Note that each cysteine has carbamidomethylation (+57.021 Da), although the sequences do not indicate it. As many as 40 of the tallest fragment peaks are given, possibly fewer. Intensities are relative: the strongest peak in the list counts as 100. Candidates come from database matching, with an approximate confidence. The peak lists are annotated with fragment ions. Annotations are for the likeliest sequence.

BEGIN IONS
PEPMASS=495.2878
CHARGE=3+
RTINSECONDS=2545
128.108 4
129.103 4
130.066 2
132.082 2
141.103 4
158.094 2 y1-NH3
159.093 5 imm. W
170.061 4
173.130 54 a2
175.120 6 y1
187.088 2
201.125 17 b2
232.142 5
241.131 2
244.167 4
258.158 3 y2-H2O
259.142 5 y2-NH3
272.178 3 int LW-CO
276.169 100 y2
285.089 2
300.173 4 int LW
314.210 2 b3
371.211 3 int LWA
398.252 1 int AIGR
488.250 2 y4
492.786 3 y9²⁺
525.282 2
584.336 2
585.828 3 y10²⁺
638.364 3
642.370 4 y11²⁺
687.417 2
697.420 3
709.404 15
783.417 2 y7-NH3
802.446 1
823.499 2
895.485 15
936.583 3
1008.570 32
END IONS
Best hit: TVLWAIGRVPDTR
Match probability: 99%
Other candidates: nothing close
Monoisotopic mass: 1482.8307 Da
Intensity explained: 65%
Bond coverage: 6 of 12
From protein: Thioredoxin reductase 2, mitochondrial (TXNRD2, Q9NNW7)

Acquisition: The sample analysed here came from Homo sapiens. The technique used to fragment the peptides was HCD.